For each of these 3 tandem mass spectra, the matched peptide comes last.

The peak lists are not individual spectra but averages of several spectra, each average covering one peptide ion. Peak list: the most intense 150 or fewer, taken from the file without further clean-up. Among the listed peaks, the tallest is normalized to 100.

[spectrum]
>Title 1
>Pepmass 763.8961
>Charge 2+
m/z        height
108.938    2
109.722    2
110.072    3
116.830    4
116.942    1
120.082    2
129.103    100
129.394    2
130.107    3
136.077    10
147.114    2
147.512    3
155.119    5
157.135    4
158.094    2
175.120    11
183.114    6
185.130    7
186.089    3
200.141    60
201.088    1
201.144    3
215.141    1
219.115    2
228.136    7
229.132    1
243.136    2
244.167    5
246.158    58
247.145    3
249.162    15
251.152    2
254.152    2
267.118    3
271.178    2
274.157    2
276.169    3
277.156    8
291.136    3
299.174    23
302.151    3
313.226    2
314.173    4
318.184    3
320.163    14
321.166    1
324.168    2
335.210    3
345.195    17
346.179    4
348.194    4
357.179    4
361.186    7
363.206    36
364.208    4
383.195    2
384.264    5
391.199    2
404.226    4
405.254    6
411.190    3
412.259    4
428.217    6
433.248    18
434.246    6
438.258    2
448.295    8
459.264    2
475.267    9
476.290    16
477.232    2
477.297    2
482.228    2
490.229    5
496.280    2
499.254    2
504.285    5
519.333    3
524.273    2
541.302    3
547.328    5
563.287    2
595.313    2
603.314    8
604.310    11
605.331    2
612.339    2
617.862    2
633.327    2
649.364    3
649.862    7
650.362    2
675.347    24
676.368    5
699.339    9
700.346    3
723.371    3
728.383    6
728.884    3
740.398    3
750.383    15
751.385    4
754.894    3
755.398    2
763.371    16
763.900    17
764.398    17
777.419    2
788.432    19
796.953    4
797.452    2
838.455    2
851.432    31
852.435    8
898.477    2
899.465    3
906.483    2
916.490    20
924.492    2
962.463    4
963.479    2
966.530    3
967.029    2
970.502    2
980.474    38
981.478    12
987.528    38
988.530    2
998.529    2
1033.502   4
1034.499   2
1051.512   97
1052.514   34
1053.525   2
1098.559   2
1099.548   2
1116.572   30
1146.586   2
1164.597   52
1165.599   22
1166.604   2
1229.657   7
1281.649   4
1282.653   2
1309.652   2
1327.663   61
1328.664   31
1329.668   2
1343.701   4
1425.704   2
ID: AKYIAETFLEDAR (confidence 0.99)
Fragment matches: 175.120 [y1], 246.158 [y2], 361.186 [y3], 490.229 [y4], 603.314 [y5], 750.383 [y6], 851.432 [y7], 980.474 [y8], 1051.512 [y9], 1164.597 [y10], 1327.663 [y11], 728.383 [y12++], 200.141 [b2], 363.206 [b3], 476.290 [b4], 547.328 [b5], 676.368 [b6], 777.419 [b7], 924.492 [b8], 1281.649 [b11], 158.094 [y1-NH3], 229.132 [y2-NH3], 962.463 [y8-H2O], 482.228 [y8-NH3++], 1033.502 [y9-H2O], 1146.586 [y10-H2O], 1309.652 [y11-H2O], 183.114 [b2-NH3], 345.195 [b3-H2O], 346.179 [b3-NH3], 459.264 [b4-NH3], 906.483 [b8-H2O], 335.210 [a3], 448.295 [a4], 519.333 [a5], 754.894 [precursor-H2O++], 763.900 [precursor++], 157.135 [int(IA-CO)], 185.130 [int(IA)], 201.088 [int(AE)], 215.141 [int(LE-CO)], 243.136 [int(LE)], 249.162 [int(YI-CO)], 277.156 [int(YI)], 314.173 [int(IAE)], 348.194 [int(YIA)], 405.254 [int(KYI)], 477.232 [int(YIAE)], 120.082 [imm(F)], 136.077 [imm(Y)], 201.144 [b2 isotope], 364.208 [b3 isotope], 477.297 [b4 isotope], 728.884 [y12++ isotope], 751.385 [y6 isotope], 755.398 [precursor-H2O++ isotope], 764.398 [precursor++ isotope], 852.435 [y7 isotope], 963.479 [y8-H2O isotope], 981.478 [y8 isotope], 1034.499 [y9-H2O isotope], 1052.514 [y9 isotope], 1053.525 [y9 2nd isotope], 1165.599 [y10 isotope], 1166.604 [y10 2nd isotope], 1282.653 [b11 isotope], 1328.664 [y11 isotope], 1329.668 [y11 2nd isotope]

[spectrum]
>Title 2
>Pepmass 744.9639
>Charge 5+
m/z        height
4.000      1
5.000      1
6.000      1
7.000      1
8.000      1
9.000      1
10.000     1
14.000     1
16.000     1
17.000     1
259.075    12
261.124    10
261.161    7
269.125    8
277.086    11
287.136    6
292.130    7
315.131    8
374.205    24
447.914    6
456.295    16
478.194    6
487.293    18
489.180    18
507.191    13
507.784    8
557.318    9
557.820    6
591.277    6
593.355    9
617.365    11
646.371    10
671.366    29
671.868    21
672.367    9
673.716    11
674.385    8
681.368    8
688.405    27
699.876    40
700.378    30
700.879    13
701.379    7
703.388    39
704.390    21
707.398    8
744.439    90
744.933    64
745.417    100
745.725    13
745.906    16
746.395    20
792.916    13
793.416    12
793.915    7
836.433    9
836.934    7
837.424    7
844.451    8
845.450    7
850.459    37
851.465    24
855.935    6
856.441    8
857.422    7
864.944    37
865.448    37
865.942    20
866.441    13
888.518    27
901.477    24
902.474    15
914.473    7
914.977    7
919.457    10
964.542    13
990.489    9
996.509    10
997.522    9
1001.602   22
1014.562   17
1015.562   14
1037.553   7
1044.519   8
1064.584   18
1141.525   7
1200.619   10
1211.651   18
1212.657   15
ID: ADGAYLYDVDGKAYIDYVGSWGPMVLGHNHPAIR (confidence 0.90)
Fragment matches: 456.295 [y4], 593.355 [y5], 707.398 [y6], 844.451 [y7], 901.477 [y8], 1014.562 [y9], 507.784 [y9++], 557.318 [y10++], 671.366 [y12++], 447.914 [y12+++], 699.876 [y13++], 792.916 [y14++], 836.433 [y15++], 864.944 [y16++], 914.473 [y17++], 315.131 [b4], 478.194 [b5], 591.277 [b6], 855.935 [y16-H2O++], 1044.519 [y19-H2O++], 287.136 [a4], 292.130 [int(GAY)], 557.820 [y10++ isotope], 671.868 [y12++ isotope], 672.367 [y12++ 2nd isotope], 700.378 [y13++ isotope], 700.879 [y13++ 2nd isotope], 701.379 [y13++ 3rd isotope], 793.416 [y14++ isotope], 793.915 [y14++ 2nd isotope], 836.934 [y15++ isotope], 837.424 [y15++ 2nd isotope], 845.450 [y7 isotope], 856.441 [y16-H2O++ isotope], 865.448 [y16++ isotope], 865.942 [y16++ 2nd isotope], 866.441 [y16++ 3rd isotope], 902.474 [y8 isotope], 914.977 [y17++ isotope], 1015.562 [y9 isotope]

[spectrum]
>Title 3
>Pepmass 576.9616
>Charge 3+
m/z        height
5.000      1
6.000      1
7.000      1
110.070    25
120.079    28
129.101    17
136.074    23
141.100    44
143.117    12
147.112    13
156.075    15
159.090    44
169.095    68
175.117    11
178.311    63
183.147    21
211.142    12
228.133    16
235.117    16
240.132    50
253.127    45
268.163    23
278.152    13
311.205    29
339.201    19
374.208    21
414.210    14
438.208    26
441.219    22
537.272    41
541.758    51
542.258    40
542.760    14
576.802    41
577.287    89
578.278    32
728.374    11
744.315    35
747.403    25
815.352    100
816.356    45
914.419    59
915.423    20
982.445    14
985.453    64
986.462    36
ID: AGVWPLEDNPLVNAPH (confidence 0.90)
Fragment matches: 156.075 [y1], 253.127 [y2], 438.208 [y4], 537.272 [y5], 747.403 [y7], 374.208 [y7++], 228.133 [b3], 414.210 [b4], 982.445 [b9], 235.117 [y2-H2O], 110.070 [imm(H)], 159.090 [imm(W)]

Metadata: Material from Escherichia coli was analysed. Spectra were acquired by HCD fragmentation.